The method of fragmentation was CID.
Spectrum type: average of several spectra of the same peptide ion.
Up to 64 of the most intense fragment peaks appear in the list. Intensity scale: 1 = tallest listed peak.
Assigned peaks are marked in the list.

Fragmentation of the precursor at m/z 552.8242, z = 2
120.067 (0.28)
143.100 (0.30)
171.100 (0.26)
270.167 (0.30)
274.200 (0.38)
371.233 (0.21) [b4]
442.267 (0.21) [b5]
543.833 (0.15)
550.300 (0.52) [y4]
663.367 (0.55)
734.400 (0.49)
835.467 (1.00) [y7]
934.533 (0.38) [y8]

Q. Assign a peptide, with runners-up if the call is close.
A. GLVTALFEVR [0.99]

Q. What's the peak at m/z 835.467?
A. Identity of m/z 835.467: y7 - the last 7 residues (TALFEVR), charge 1+.